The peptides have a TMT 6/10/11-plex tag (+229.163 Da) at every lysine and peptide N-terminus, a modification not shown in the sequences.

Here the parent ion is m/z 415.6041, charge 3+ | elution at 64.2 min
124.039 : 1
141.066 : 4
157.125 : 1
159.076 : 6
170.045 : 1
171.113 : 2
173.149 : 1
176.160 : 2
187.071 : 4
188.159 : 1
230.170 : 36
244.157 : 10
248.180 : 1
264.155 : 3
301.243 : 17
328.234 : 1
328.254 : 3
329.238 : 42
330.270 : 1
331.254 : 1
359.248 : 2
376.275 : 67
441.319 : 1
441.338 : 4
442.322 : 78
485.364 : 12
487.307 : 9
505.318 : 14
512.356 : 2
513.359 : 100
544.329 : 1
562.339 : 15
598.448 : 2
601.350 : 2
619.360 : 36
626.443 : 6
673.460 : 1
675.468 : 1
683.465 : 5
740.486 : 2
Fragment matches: 376.275 -> y1 +K; 505.318 -> y2 +E; 562.339 -> y3 +G; 619.360 -> y4 +G; 329.238 -> b1 +V; 442.322 -> b2 +L; 513.359 -> b3 +A; 626.443 -> b4 +L; 683.465 -> b5 +G; 740.486 -> b6 +G; 359.248 -> y1-NH3; 487.307 -> y2-H2O; 244.157 -> y2-H2O 2+; 544.329 -> y3-H2O; 601.350 -> y4-H2O; 301.243 -> a1; 485.364 -> a3; 598.448 -> a4; 159.076 -> internal-GE-CO; 171.113 -> internal-LG; 187.071 -> internal-GE; 230.170 -> whole tag
Sequence: VLALGGEK (99%)
Mods: only the fixed ones
Molecular formula: C51[13C]8H103N11[15N]2O15
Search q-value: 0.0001
Residues the ladder does not order: none

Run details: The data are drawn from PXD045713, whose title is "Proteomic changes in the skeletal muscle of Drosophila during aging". The sample under study is from Drosophila melanogaster. Sample conditions: run type: fraction series; strain: w1118; material: thorax (skeletal muscle), male; mixed conditions: age 1 week and 8 weeks; fraction: 6. Peptides were generated by digestion with trypsin. Spectra from Orbitrap Fusion, fragmentation method HCD.